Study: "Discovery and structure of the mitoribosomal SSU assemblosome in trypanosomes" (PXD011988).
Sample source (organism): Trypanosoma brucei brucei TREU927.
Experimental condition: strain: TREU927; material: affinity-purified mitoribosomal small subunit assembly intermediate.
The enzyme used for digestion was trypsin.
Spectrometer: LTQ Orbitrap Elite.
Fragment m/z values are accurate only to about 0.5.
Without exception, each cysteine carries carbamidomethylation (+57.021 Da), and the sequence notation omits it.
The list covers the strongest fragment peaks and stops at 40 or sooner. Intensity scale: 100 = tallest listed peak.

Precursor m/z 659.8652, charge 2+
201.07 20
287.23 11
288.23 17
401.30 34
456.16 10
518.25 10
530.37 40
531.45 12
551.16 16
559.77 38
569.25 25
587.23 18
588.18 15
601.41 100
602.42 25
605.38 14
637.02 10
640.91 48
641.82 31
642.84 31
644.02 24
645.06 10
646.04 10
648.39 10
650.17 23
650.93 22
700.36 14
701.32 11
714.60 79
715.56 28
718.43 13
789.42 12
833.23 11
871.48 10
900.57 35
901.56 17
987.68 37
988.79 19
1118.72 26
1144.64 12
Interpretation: SLMSWIAELLR (99%)
Theoretical neutral mass: 1317.7115 Da
Share of listed intensity explained: 64%
Source protein: Uncharacterized protein (Tb04.1D20.370, Q57Y20)
Measured neutral mass: 1317.716 Da
Peaks accounted for:
- y2, 288.23
- y3, 401.30
- y4, 530.37
- y5, 601.41
- y6, 714.60
- y7, 900.57
- y8, 987.68
- y9, 1118.72
- y9(2+), 559.77
- b2, 201.07
- b5, 605.38
- b6, 718.43
- b7, 789.42
- b10, 1144.64
- b5-H2O, 587.23
- b6-H2O, 700.36
- y4 iso1, 531.45
- y5 iso1, 602.42
- y6 iso1, 715.56
- y7 iso1, 901.56
- y8 iso1, 988.79